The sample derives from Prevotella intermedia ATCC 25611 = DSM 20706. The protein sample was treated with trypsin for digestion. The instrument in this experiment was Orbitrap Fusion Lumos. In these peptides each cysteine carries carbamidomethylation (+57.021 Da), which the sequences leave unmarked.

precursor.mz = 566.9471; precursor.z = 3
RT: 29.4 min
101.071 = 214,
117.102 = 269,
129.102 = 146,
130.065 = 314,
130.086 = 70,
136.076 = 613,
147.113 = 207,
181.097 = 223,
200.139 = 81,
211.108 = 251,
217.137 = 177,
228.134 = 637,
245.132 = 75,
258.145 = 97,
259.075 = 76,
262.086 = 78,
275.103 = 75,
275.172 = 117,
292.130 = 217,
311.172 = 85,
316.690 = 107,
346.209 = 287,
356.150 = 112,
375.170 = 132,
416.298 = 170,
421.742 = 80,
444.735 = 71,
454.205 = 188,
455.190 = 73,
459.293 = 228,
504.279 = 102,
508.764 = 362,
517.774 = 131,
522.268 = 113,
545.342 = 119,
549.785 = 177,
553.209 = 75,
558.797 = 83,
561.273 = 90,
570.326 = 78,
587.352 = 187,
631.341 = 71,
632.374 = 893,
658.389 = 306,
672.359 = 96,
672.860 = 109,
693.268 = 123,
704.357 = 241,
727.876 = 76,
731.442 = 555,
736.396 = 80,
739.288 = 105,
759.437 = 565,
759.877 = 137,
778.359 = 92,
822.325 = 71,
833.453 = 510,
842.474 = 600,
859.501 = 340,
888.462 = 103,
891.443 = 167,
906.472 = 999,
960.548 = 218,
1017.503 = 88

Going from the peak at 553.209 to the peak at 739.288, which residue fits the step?
That is a gap of 186.079, so it matches tryptophan (W) (residue mass 186.079).

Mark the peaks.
{"y5": 632.374, "imm. Y": 136.076, "y7-NH3": 842.474, "y6": 731.442, "y7": 859.501, "y11(2+)": 704.357, "y8": 960.548, "b2": 292.130, "imm. Q": 101.071, "y1": 147.113, "y3": 416.298, "y1-H2O": 129.102, "y12-NH3(2+)": 759.877, "b3-CH4SO": 375.170, "y4": 545.342, "y11-CH4SO(2+) isotope": 672.860, "y5(2+)": 316.690, "b5": 739.288, "y11-CH4SO(2+)": 672.359, "p-NH3(3+)": 561.273, "y3-NH3(2+)": 200.139, "y7-NH3(2+)": 421.742, "b2-NH3": 275.103, "b4": 553.209, "b6-H2O": 822.325, "y1-NH3": 130.086}

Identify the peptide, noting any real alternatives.
YQM[+15.9949]NWTQVSELRK
Chance of being right: 99%
Competing matches: none

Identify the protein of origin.
Cytochrome C biogenesis protein (CTM58_09490, A0A2M8TWF1), residues 114 to 126 (other genes whose proteins hold it: 13).

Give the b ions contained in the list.
b2, b4 and b5.

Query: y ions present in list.
y1, y3, y4, y5, y6, y7, y8 and y11.

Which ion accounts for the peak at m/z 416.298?
The signal at m/z 416.298 corresponds to y3, namely the last 3 residues (LRK), charge 1+.